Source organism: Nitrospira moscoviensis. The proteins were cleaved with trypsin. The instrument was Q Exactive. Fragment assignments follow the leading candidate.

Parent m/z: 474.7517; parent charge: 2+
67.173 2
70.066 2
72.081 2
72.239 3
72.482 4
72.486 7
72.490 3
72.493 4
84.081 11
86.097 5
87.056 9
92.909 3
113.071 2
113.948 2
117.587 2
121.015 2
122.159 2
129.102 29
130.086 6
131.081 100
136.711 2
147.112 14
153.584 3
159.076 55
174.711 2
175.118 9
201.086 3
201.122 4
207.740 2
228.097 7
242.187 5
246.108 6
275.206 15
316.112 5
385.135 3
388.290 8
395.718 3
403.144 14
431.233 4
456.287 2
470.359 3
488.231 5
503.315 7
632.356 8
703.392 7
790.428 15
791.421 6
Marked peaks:
147.112 y1 +K
275.206 y2 +K
388.290 y3 +I
503.315 y4 +D
632.356 y5 +E
703.392 y6 +A
790.428 y7 +S
395.718 y7++
431.233 y8++ +A
159.076 b2 +SA
246.108 b3 +S
129.102 y1-H2O
130.086 y1-NH3
228.097 b3-H2O
131.081 a2
201.086 int(AE)
242.187 int(IK)
316.112 int(AED)
403.144 int(SAED)
84.081 immonium K-NH3
86.097 immonium L/I
Suggested sequence: SASAEDIKK
Probability: 99%
Mods: none
Molecular formula: C39H69N11O16
Monoisotopic mass: 947.4924 Da
Matched intensity: 78%
From protein: Chaperone protein DnaJ (dnaJ, A0A0K2GHP4)
Residues: 17-25
Species: Nitrospira moscoviensis
Measured neutral mass: 947.489 Da
Order not shown by the fragments: none